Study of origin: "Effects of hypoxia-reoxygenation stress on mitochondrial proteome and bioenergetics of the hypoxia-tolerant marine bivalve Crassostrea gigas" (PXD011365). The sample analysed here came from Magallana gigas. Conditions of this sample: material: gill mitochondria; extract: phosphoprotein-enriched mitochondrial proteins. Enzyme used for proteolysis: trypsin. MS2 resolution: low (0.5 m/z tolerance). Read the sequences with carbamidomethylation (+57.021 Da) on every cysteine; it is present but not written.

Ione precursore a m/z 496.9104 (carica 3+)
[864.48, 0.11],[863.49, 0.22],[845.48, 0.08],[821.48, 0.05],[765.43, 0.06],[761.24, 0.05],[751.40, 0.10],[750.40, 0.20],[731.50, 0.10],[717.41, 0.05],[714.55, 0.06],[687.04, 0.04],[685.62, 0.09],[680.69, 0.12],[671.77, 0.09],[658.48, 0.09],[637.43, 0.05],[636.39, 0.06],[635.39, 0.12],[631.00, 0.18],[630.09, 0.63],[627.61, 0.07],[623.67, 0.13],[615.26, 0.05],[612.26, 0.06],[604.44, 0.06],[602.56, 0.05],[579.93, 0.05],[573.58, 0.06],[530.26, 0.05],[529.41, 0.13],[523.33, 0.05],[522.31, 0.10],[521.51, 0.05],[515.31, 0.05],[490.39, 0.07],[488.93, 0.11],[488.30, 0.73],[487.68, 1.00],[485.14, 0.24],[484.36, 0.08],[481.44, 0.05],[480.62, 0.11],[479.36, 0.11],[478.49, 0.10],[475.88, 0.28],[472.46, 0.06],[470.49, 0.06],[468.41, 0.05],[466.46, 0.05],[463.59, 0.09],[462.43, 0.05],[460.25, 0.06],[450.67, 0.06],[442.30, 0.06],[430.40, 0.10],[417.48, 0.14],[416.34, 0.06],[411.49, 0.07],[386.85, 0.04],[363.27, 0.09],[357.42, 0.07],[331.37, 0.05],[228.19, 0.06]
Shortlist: {"GADSEEQNEVVAIK": "very likely, 90%"}
Modified residues: none; Elemental formula: C61H101N17O26; Precursor error: -0.7 ppm; Bonds covered: 7 of 13; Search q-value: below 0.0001; Order not shown by the fragments: G1-A2, S4-E5, E6-Q7, V11-K14
Explained peaks: 430.40 y4, 529.41 y5, 658.48 y6, 386.85 y7++, 515.31 y9++, 623.67 y11++, 680.69 y12++, 460.25 b5, 717.41 b7, 480.62 b9++